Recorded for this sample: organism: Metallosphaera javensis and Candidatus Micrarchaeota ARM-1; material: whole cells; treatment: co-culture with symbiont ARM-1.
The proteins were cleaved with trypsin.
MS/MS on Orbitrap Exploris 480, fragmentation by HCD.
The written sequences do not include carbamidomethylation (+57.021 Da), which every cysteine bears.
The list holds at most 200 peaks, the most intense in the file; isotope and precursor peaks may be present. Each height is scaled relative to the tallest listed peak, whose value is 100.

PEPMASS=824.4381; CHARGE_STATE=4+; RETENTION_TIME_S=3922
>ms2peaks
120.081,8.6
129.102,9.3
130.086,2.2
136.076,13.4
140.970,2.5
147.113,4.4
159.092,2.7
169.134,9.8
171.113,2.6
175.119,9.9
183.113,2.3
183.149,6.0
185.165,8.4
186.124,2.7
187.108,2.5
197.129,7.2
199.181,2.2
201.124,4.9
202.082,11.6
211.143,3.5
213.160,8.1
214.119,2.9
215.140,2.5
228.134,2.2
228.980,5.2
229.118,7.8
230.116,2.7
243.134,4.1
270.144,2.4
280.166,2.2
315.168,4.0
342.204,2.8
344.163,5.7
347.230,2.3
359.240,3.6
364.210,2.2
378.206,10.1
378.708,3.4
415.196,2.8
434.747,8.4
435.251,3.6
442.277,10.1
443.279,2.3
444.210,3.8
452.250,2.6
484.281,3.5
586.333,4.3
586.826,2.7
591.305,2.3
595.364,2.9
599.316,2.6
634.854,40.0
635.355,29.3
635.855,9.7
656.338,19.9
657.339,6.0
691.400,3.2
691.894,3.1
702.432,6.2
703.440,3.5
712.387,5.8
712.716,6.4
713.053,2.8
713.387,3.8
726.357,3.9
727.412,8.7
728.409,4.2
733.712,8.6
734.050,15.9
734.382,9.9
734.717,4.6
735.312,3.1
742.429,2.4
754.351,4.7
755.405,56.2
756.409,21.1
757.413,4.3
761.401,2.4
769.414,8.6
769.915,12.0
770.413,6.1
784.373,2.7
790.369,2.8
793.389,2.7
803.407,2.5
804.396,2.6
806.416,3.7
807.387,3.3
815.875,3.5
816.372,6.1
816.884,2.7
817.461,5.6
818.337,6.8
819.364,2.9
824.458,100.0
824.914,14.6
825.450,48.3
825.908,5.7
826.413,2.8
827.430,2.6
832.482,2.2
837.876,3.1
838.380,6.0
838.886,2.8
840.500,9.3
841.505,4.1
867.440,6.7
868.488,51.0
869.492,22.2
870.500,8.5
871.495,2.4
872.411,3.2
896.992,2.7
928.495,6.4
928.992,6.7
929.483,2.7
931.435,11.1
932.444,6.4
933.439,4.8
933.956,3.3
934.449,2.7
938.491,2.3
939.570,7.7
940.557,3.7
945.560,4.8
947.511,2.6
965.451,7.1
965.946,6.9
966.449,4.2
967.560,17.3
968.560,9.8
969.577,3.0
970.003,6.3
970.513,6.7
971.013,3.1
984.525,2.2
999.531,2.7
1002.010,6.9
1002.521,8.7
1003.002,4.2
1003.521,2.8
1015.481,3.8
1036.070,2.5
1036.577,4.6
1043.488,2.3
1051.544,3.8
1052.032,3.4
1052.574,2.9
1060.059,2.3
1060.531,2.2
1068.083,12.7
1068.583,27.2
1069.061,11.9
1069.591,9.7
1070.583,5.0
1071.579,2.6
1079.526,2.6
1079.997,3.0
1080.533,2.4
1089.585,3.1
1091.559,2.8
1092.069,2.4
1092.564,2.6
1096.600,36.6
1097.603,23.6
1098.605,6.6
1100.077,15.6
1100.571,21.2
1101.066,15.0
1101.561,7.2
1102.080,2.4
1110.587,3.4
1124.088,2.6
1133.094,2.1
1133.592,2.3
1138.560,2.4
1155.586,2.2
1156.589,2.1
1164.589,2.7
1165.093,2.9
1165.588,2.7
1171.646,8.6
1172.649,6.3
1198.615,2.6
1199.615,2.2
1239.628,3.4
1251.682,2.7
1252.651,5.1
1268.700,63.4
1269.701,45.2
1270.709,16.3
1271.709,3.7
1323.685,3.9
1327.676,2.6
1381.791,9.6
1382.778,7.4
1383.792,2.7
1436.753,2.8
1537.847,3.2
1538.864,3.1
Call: REEIAGVIVEPVM[Oxidation]GNM[Oxidation]GVIPPEKDFLPGLR (99%)
Elemental formula: C146H240N38O44S2
Calculated monoisotopic mass: 3293.7152 Da
Precursor error: +2.5 ppm
Share of listed intensity explained: 57%
Cleavages seen: 18 of 29
Order taken from the database: R1-E3, I4-A5, G14-V18, P21-E22, F25-L26, P27-L29
Peaks accounted for: y1 (175.119), y4 (442.277), y6 (702.432), y7 (817.461), y8 (945.560), y10 (1171.646), y10²⁺ (586.333), y11 (1268.700), y11²⁺ (634.854), y12 (1381.791), y12²⁺ (691.400), y17²⁺ (928.495), y18²⁺ (1002.010), y19²⁺ (1051.544), y20²⁺ (1100.077), y20³⁺ (733.712), y21²⁺ (1164.589), b3 (415.196), b5 (599.316), b6 (656.338), b7 (755.405), b7²⁺ (378.206), b8 (868.488), b8²⁺ (434.747), b9 (967.560), b9²⁺ (484.281), b10 (1096.600), b23²⁺ (1239.628), y11-NH3 (1251.682), y18-CH4SO²⁺ (970.003), y20-NH3²⁺ (1091.559), y21-H2O²⁺ (1155.586), a7 (727.412), a8 (840.500), internal PV-CO (169.134), internal GL (171.113), internal IP-CO (183.149), internal VI-CO (185.165), internal PV (197.129), internal VE-CO (201.124), internal IP (211.143), internal VI (213.160), internal EI-CO (215.140), internal AGV (228.134), internal VE (229.118), internal EI (243.134), internal IVE (342.204), internal PVM[Oxidation] (344.163), internal PPEK (452.250), immonium F (120.081), b7²⁺ M+1 (378.708), b8²⁺ M+1 (435.251), y4 M+1 (443.279), y11²⁺ M+1 (635.355), y11²⁺ M+2 (635.855), b6 M+1 (657.339), y6 M+1 (703.440), a7 M+1 (728.409), y20³⁺ M+1 (734.050), y20³⁺ M+2 (734.382), y20³⁺ M+3 (734.717), b7 M+1 (756.409), b7 M+2 (757.413), a8 M+1 (841.505), b8 M+1 (869.492), b8 M+2 (870.500), y17²⁺ M+1 (928.992), b9 M+1 (968.560), y18-CH4SO²⁺ M+1 (970.513), y18-CH4SO²⁺ M+2 (971.013), y20-NH3²⁺ M+1 (1092.069), y20-NH3²⁺ M+2 (1092.564), b10 M+1 (1097.603), b10 M+2 (1098.605), y20²⁺ M+1 (1100.571), y20²⁺ M+2 (1101.066), y20²⁺ M+3 (1101.561), y21²⁺ M+1 (1165.093), y21²⁺ M+2 (1165.588), y10 M+1 (1172.649), y11 M+1 (1269.701), y11 M+2 (1270.709), y11 M+3 (1271.709)